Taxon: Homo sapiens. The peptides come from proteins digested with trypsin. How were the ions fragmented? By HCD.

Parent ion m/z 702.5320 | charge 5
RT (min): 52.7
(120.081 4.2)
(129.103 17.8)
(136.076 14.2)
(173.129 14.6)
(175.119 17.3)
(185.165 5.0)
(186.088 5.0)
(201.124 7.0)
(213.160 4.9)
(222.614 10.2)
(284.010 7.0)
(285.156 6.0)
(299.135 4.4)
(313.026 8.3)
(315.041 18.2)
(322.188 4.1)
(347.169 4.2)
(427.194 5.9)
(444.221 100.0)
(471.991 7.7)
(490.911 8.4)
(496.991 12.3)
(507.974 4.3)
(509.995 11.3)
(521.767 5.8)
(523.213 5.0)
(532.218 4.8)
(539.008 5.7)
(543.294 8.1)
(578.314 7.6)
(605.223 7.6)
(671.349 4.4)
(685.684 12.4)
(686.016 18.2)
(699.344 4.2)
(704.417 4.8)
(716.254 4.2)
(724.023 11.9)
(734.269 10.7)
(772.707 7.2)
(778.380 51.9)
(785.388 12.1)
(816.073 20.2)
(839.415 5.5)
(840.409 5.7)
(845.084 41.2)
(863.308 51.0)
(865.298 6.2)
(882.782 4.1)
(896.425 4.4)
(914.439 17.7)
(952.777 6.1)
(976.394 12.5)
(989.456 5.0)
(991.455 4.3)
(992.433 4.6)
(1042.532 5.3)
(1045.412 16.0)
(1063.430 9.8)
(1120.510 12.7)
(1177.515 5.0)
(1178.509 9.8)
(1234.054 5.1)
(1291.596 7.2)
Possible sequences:
1) KDDMDEEISIYDGRWEIEELKENQVPGDR, 0.99
Modified residues: none; Elemental formula: C149H230N40O56S; Calculated mass: 3507.6100 Da; Explained intensity: 72%; Bonds covered: 17 of 28; From protein: Calmegin (CLGN, O14967); Species: Homo sapiens; Measured neutral mass: 3507.624 Da
Peaks accounted for:
ion	m/z
imm. Y	136.08
internal IS-CO	173.13
y1	175.12
internal IS	201.12
y4++	222.61
y3	347.17
y4-NH3	427.19
y4	444.22
y9++	521.77
b9-H2O++	523.21
b9++	532.22
y5	543.29
y10++	578.31
b5	605.22
y6	671.35
y17+++	685.68
y17+++ 13C	686.02
b6-H2O	716.25
y18+++	724.02
b6	734.27
y19+++	778.38
y7	785.39
y20+++	816.07
y21+++	845.08
b7	863.31
y22+++	882.78
y8-H2O	896.43
y8	914.44
b8	976.39
b24+++	989.46
y9	1042.53
b9-H2O	1045.41
b9	1063.43
b19++	1177.52
b20++	1234.05